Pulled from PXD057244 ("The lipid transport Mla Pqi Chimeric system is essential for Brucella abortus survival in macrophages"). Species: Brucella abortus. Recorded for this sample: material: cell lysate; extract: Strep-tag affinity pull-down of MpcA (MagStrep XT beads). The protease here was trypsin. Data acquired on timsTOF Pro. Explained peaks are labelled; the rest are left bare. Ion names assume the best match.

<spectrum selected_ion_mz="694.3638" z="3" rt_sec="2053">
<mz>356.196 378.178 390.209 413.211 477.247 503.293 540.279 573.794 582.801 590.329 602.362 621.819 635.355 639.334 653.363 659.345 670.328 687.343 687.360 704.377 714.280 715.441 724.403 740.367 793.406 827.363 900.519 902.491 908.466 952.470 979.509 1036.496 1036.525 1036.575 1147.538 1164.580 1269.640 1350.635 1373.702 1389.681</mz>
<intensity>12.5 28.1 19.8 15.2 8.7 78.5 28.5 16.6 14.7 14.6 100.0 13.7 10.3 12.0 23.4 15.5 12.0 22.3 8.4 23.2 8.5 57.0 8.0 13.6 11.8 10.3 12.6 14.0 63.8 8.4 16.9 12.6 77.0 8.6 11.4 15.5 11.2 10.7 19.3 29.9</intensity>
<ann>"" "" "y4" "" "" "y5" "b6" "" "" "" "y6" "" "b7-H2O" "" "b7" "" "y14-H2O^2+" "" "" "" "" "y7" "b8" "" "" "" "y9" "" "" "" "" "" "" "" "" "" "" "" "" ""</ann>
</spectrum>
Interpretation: ASGPVQIANDNGGGQLVISGAR
ID confidence: probable
Modifications: none
Calculated monoisotopic mass: 2080.0661 Da
Error: +1.7 ppm
Share of listed intensity explained: 39%
Backbone bonds with an ion: 8 of 21